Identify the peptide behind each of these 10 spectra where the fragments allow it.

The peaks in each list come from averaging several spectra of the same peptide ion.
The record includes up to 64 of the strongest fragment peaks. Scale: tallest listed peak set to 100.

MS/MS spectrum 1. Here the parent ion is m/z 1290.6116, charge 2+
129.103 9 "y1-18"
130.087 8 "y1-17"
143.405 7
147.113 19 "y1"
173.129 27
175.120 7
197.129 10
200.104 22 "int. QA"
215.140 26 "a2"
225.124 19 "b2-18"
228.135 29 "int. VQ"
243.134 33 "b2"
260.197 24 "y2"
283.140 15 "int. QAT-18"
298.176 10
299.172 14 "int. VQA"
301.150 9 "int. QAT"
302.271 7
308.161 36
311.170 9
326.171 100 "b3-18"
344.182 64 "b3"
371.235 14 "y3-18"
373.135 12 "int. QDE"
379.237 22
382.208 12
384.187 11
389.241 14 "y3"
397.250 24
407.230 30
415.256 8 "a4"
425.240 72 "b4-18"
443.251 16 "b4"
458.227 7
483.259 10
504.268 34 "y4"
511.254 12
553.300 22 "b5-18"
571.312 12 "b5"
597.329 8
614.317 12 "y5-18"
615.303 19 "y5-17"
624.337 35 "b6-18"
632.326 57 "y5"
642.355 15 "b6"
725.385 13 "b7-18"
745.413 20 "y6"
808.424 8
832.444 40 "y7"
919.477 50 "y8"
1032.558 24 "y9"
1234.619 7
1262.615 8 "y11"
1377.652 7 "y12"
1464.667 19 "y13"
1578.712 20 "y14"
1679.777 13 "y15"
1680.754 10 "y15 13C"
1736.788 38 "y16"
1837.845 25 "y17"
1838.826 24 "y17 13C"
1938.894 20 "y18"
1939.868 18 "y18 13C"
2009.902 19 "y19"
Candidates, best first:
1) ELTVQATTGTNSDS(fo)DLSSIQDEIK - 85%
2) ELTVQATTGTNS(fo)DSDLSSIQDEIK - 10%
Localization is not certain.

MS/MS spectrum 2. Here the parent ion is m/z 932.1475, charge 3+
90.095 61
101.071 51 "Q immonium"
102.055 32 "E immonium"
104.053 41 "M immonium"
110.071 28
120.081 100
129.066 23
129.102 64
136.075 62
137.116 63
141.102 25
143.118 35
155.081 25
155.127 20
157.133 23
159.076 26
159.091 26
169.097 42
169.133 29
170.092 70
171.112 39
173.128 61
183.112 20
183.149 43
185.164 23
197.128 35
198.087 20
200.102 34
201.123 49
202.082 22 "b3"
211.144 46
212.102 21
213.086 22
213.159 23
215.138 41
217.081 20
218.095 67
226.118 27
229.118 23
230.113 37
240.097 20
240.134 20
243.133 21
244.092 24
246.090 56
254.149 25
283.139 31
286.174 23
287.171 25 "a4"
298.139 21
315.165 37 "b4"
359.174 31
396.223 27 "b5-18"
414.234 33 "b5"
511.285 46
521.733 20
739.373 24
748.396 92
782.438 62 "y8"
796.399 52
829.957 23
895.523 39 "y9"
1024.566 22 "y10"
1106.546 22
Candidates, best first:
1) SGGLVVNDIAQLAGMSEQEIALAAEAAR(+10) - 60%

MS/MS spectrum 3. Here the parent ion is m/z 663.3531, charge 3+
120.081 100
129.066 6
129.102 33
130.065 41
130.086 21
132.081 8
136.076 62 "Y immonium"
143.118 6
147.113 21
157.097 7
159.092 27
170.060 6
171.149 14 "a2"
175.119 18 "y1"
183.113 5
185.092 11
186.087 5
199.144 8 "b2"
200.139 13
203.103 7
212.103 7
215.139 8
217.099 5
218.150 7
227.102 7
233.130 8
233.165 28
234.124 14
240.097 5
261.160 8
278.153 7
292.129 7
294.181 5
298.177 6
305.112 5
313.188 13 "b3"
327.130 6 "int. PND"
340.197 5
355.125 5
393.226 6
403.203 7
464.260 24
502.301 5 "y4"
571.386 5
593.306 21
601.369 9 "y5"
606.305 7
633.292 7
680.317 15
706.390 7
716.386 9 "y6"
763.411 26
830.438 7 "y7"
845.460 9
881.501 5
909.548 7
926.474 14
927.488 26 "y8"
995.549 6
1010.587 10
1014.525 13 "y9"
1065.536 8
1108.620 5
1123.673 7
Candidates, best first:
1) VVNIASYQVSPNDVVS(fo)IR - 99%

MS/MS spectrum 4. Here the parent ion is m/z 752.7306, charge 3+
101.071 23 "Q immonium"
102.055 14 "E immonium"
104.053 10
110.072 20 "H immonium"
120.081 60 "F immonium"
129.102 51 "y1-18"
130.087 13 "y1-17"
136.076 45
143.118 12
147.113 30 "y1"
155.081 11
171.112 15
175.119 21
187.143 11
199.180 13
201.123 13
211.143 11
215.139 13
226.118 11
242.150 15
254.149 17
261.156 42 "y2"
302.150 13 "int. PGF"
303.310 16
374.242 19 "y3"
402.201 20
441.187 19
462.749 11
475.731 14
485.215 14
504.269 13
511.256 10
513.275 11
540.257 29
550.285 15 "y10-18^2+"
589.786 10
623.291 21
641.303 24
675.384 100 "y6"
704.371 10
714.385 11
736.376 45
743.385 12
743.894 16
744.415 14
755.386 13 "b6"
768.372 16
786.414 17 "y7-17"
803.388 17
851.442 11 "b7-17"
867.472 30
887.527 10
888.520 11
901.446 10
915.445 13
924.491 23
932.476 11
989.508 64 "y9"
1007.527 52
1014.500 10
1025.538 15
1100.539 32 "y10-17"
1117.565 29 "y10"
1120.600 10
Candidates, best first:
1) NHFVT(carb)ILGTIQGEQPGFINK - 90%

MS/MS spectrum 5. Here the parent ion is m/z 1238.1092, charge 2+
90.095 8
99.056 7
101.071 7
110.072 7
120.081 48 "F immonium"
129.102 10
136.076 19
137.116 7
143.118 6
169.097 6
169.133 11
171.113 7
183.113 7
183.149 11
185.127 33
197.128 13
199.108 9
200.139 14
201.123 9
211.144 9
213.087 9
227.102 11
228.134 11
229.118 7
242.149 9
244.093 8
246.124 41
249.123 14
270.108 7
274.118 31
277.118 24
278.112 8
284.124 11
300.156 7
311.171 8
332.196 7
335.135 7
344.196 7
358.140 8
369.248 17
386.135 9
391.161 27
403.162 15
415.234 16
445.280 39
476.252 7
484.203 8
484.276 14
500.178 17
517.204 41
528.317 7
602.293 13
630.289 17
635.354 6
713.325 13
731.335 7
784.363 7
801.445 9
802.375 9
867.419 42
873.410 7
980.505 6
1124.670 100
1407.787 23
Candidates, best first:
1) (succ)-MFENITAAPADPILGLADLFR(succ) - 60%

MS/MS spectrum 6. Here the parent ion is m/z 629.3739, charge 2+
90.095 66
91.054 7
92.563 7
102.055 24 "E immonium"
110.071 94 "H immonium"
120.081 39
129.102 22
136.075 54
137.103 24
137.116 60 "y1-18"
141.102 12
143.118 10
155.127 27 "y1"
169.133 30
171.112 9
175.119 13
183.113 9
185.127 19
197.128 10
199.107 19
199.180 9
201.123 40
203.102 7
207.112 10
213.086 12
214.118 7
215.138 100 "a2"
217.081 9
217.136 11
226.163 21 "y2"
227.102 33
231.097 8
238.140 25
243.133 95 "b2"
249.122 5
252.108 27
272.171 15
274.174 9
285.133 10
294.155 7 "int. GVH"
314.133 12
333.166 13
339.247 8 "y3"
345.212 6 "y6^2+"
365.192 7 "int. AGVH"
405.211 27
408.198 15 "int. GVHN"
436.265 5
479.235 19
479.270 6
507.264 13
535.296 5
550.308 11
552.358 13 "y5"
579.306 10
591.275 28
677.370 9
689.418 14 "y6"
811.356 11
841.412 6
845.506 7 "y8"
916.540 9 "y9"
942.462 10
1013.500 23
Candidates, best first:
1) LEVAGVHNVLAK(+8) - 99%

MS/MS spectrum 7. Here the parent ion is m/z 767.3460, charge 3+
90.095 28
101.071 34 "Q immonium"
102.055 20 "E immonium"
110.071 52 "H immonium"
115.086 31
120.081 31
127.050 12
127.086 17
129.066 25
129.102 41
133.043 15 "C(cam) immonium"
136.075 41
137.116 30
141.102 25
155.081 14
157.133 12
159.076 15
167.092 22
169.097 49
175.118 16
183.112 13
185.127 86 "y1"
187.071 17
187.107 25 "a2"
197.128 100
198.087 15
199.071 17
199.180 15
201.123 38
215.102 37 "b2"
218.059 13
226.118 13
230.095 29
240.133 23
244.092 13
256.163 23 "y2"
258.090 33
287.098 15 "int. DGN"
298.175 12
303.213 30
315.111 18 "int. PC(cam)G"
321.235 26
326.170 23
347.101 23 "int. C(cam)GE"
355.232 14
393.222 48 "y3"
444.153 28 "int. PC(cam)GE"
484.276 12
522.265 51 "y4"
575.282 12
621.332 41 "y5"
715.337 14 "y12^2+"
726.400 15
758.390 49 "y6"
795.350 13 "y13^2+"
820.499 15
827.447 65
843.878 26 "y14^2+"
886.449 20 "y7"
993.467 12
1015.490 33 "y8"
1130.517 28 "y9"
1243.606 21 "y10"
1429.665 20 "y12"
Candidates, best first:
1) VDLDGNPC(cam)GELDEQHVEHAR(+10) - 99%

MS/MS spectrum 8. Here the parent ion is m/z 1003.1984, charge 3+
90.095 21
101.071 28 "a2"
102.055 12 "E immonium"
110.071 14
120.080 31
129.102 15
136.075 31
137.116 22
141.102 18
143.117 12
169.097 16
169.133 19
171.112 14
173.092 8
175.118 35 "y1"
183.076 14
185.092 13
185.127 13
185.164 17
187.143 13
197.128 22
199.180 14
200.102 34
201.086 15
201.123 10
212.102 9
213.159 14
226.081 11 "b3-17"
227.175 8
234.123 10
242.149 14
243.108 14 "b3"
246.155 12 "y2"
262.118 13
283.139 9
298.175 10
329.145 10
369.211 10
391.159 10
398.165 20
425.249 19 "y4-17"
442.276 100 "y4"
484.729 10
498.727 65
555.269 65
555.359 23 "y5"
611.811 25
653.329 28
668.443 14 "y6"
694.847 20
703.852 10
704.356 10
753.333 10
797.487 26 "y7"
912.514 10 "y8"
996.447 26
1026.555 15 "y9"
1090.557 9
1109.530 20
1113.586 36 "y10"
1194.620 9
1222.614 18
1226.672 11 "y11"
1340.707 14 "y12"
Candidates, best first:
1) AGNDANR(me3)QELLTTLQNLSNDELLPVAR - 90%

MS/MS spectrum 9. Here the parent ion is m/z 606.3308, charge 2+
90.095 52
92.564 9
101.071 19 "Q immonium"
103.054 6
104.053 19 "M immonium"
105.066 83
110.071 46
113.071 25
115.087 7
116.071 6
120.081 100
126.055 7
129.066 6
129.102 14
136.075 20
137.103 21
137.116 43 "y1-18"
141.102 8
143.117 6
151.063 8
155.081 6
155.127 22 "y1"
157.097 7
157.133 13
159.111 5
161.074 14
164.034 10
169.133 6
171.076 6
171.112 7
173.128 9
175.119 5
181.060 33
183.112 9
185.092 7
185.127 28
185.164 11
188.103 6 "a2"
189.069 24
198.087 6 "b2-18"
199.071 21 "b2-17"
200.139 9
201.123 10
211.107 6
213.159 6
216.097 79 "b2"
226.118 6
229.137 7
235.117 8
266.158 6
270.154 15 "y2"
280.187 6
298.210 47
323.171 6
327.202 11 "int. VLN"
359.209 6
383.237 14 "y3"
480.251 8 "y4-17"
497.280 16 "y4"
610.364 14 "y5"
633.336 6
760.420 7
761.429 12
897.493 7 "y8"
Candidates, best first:
1) SQVGMVLNLDK(+8) - 99%

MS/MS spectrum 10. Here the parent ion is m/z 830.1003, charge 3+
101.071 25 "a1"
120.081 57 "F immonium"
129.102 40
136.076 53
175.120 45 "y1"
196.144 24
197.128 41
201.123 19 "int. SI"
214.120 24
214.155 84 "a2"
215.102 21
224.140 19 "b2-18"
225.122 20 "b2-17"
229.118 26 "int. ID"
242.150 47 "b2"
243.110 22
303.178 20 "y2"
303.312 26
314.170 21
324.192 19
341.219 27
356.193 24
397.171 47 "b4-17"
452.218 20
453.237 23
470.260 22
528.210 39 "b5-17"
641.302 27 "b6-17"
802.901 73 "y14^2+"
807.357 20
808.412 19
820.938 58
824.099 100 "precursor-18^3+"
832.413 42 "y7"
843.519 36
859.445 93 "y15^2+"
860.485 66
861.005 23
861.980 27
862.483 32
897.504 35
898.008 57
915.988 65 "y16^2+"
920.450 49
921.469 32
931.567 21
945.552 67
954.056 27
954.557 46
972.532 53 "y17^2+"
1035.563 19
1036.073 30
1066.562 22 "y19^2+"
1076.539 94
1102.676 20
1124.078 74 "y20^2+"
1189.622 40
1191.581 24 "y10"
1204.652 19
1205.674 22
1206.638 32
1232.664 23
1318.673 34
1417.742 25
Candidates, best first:
1) QIDGMLLLGSRLPFDASIEEQR - 90%

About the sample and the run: The sample comes from Escherichia coli. The peptide ions were fragmented by HCD.